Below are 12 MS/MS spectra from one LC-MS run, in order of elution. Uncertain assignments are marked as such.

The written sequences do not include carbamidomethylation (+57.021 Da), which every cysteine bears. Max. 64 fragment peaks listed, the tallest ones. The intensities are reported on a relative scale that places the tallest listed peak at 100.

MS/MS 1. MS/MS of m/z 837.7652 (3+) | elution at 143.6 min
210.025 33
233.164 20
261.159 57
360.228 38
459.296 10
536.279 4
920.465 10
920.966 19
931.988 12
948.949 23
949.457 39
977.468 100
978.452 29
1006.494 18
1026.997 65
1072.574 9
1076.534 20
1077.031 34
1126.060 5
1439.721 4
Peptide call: LFVVVGPCSIHDIKAAHEYAER, fairly high, 90%
Calculated monoisotopic mass: 2510.2740 Da
Precursor error: -0.1 ppm
Bonds covered: 6 of 21
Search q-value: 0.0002
Source protein: Phospho-2-dehydro-3-deoxyheptonate aldolase (aroF-I, Q88KG6)
Location: 67-88
Peak identities: y17(2+) = 977.468, y18(2+) = 1026.997, b2 = 261.159, y16(2+)+i = 949.457, b3 = 360.228, y19(2+)+i = 1077.031, y16(2+) = 948.949, y19(2+) = 1076.534, a2 = 233.164, b4 = 459.296, b10 = 1072.574, y20(2+) = 1126.060, y12 = 1439.721

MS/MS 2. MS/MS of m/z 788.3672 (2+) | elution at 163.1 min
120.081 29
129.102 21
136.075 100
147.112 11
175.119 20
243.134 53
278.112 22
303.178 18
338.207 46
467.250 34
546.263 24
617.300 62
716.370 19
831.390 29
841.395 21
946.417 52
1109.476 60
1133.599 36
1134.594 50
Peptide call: (-17.03)-QLLEYDDVANEQR, high, 99%
Calculated monoisotopic mass: 1574.7213 Da
Precursor error: -0.9 ppm
Bonds covered: 9 of 12
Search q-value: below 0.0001
Source protein: Protein translocase subunit SecA (secA, Q88N69)
Location: 644-656
Peak identities: imm. Y = 136.075, y5 = 617.300, y9 = 1109.476, internal LE = 243.134, y8 = 946.417, b3 = 338.207, b4 = 467.250, y7 = 831.390, y4 = 546.263, y1 = 175.119, y6 = 716.370, y2 = 303.178

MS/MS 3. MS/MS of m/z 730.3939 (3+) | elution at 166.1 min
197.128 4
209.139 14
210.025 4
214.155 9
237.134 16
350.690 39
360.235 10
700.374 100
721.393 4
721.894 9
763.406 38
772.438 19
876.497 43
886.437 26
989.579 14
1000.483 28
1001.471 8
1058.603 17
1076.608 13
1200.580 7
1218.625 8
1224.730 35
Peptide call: AGLHLGDVILSINGEPAGDGRK, fairly high, 90%
Calculated monoisotopic mass: 2188.1600 Da
Precursor error: -0.1 ppm
Bonds covered: 8 of 21
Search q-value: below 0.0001
Source protein: Quality control serine endoprotease DegS (degS, Q88NB1)
Location: 335-356
Peak identities: y7 = 700.374, b9 = 876.497, y7(2+) = 350.690, b8 = 763.406, y10 = 1000.483, y9 = 886.437, b11-H2O = 1058.603, b10 = 989.579, b11 = 1076.608, y3 = 360.235, a3 = 214.155

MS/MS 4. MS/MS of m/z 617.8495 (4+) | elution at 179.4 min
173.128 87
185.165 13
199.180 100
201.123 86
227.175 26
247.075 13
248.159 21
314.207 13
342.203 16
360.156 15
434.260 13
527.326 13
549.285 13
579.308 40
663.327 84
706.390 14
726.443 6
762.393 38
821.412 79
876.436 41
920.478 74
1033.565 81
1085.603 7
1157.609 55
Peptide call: LLDMLAKGELKVPAINVNDSVTK, fairly high, 90%
Calculated monoisotopic mass: 2467.3720 Da
Precursor error: -1.3 ppm
Bonds covered: 9 of 22
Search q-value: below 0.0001
Source protein: Adenosylhomocysteinase (ahcY, A5WA09)
Location: 172-194
Peak identities: a2 = 199.180, internal VT-CO = 173.128, internal VT = 201.123, y6 = 663.327, y11 = 1157.609, y8 = 876.436, y11(2+) = 579.308, y7 = 762.393, b2 = 227.175, y2 = 248.159, b3 = 342.203, internal LDM = 360.156, y4 = 434.260, a3 = 314.207, internal DM = 247.075, y5 = 549.285

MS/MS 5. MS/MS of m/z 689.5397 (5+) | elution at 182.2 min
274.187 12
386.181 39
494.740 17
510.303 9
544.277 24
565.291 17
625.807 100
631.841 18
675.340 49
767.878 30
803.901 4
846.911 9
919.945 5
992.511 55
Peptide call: QLWWGHRIPAWYDEAGQVYVGRNEEEVR, fairly high, 90%
Calculated monoisotopic mass: 3442.6596 Da
Precursor error: +0.7 ppm
Bonds covered: 7 of 27
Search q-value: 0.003
Source protein: Valine--tRNA ligase (valS, Q88P76)
Location: 425-452
Peak identities: y10(2+) = 625.807, y11(2+) = 675.340, y13(2+) = 767.878, y9(2+) = 544.277, y8(2+) = 494.740, y2 = 274.187, b13-NH3(2+) = 846.911, b14(2+) = 919.945

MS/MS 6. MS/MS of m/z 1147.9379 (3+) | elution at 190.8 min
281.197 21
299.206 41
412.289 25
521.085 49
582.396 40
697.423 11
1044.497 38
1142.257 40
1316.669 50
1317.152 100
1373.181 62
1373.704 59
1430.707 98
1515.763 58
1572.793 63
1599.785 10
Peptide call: GKIIGIDLGTTNSCVSILENGNVKVIENAEGAR, low, 60%
Peak identities: b14 = 1430.707, y26(2+) = 1373.181, y29(2+) = 1515.763, y25(2+) = 1316.669, b3 = 299.206, b6 = 582.396, p-NH3(3+) = 1142.257, b4 = 412.289, b3-H2O = 281.197, b7 = 697.423, y15 = 1599.785

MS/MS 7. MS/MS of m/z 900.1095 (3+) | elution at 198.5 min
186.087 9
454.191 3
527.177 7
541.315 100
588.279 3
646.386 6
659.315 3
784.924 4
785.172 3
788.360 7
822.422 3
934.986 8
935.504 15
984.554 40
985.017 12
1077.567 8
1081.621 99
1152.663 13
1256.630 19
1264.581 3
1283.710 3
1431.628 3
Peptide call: ANNGDAWVQASGKDMAPPQISAEVLK selected as M+1, low, 50%; or ANNGDAWVEAGGKEM(+15.99)APPQISAEVLK, very low, 35%
Different peptides fit this precursor.
Peak identities (best match): y10(2+) = 541.315, y10 = 1081.621, y9 = 984.554, y24(2+) = 1256.630, y18(2+) = 935.504, y11 = 1152.663, y19(2+) = 985.017, b2 = 186.087, y6 = 646.386, y12 = 1283.710

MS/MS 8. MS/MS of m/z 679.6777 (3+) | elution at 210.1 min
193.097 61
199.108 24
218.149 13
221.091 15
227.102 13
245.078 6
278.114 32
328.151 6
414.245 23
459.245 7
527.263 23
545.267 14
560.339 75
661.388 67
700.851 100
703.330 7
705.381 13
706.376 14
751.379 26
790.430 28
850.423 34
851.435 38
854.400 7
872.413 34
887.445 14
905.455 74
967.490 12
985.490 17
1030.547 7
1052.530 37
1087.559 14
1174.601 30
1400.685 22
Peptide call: VGSGPFPTELFDETGATLAK, fairly high, 90%
Calculated monoisotopic mass: 2036.0102 Da
Precursor error: +0.5 ppm
Bonds covered: 8 of 19
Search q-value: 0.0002
Source protein: Adenylosuccinate synthetase (purA, Q88DD8)
Location: 274-293
Peak identities: y6 = 560.339, y9 = 905.455, y7 = 661.388, y10 = 1052.530, b9 = 872.413, y8 = 790.430, internal PT = 199.108, b6-H2O = 527.263, b10 = 985.490, b6 = 545.267, y9-H2O = 887.445, y2 = 218.149, b10-H2O = 967.490, b9-H2O = 854.400, internal PTELFD = 703.330, internal PTE = 328.151, internal DE = 245.078

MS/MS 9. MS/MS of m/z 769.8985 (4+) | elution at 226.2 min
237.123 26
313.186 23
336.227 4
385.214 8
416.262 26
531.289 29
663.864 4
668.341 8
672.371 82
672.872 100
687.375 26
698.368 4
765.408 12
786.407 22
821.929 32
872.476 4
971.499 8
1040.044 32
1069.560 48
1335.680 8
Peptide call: LAQLWWSHIAEVASGEKTPQEALDGLAR, fairly high, 90%
Calculated monoisotopic mass: 3075.5778 Da
Precursor error: -4.2 ppm
Bonds covered: 8 of 27
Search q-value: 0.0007
Source protein: Sugar ABC transporter, periplasmic sugar-binding protein (PP_2264, Q88KM6)
Location: 486-513
Peak identities: y10 = 1069.560, y16(2+) = 821.929, y5 = 531.289, y4 = 416.262, b3 = 313.186, y15(2+) = 786.407, p-H2O(4+) = 765.408, b11 = 1335.680, y19(2+) = 971.499, b11(2+) = 668.341

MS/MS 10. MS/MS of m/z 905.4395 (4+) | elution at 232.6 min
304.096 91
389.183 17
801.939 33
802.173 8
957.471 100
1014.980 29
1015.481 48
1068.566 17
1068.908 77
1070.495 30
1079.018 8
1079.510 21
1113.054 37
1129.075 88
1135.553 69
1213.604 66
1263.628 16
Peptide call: MGDLQGIDYTVGVLQDPFQHFHMGITAENVSAK, low, 60%
Peak identities: y17(2+) = 957.471, b3 = 304.096, y20(2+) = 1135.553, y22(2+) = 1213.604, y18(2+)+i = 1015.481, y19-NH3(2+) = 1070.495, y18(2+) = 1014.980, y19(2+) = 1079.018

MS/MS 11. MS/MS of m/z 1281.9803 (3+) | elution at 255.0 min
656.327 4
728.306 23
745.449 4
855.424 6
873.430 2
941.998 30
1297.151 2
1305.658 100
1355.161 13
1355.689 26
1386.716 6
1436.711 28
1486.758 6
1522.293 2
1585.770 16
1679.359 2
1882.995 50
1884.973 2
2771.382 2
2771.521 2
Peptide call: EGSITSVQAVYVPADDLTDPSPATTFAHLDATVVLSR, low, 60%
Peak identities: y25(2+) = 1305.658, y18 = 1882.995, y18(2+) = 941.998, y27(2+) = 1436.711, b31(2+) = 1585.770, b9-H2O = 855.424, y7 = 745.449, b7-H2O = 656.327, y25-NH3(2+) = 1297.151, b9 = 873.430

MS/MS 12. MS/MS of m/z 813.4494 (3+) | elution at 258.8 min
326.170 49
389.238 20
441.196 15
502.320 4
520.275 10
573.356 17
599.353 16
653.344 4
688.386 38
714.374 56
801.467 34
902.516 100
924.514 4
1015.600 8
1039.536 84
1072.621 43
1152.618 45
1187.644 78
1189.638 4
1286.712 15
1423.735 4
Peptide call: SKGNVLDPLDIVDGITLDALLEK, high, 99%
Calculated monoisotopic mass: 2437.3316 Da
Precursor error: -2.1 ppm
Bonds covered: 14 of 22
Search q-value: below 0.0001
Source protein: Valine--tRNA ligase (valS, Q88P76)
Location: 555-577
Peak identities: y8 = 902.516, b10 = 1039.536, y11 = 1187.644, b7 = 714.374, internal LDP = 326.170, b11 = 1152.618, y10 = 1072.621, y6 = 688.386, y7 = 801.467, y3 = 389.238, y5 = 573.356, b6 = 599.353, internal DPLD = 441.196, y12 = 1286.712, b10(2+) = 520.275, y9 = 1015.600, b14 = 1423.735, y4 = 502.320, b9 = 924.514, internal PLDIVD = 653.344

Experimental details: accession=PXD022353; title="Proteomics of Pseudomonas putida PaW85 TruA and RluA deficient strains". Sampled organism(s): Pseudomonas putida KT2440. Sample conditions: strain: PaW85 (KT2440 isogenic); material: whole cells; genotype: truA deletion; medium: M9 glucose + casamino acids; time: mid-log phase. The proteins underwent trypsin digestion. The mass spectrometer used for acquisition was LTQ Orbitrap XL.